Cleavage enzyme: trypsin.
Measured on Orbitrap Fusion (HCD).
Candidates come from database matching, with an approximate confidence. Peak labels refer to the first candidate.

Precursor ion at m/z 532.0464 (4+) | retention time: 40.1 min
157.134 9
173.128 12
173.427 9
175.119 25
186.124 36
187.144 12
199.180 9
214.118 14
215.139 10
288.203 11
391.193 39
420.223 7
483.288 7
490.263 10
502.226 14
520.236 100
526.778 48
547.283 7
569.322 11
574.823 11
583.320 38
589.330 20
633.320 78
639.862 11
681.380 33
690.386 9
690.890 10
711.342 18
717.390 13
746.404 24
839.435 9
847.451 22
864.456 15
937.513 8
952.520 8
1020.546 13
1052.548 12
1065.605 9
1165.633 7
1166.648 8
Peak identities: 175.119 = y1 +R, 391.193 = y3 +SE, 520.236 = y4 +E, 633.320 = y5 +L, 746.404 = y6 +L, 847.451 = y7 +T, 214.118 = b2 +NV, 937.513 = b9, 1052.548 = b10 +D, 526.778 = b10^2, 1165.633 = b11 +I, 583.320 = b11^2, 639.862 = b12^2 +L, 690.386 = b13^2 +T, 502.226 = y4-H2O, 681.380 = b13-H2O^2, 186.124 = a2, 187.144 = internal-LT-CO, 215.139 = internal-LT, 690.890 = b13^2 13C
Hits:
* NVKGPVREGDILTLLESER (prob. 0.99)
Modified residues: none; Molecular formula: C91H157N27O31; Error: +1.2 ppm; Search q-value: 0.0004; Precursor neutral mass: 2124.156 Da; Stretches of unproven order: N1-V2, K3-G9, S17-E18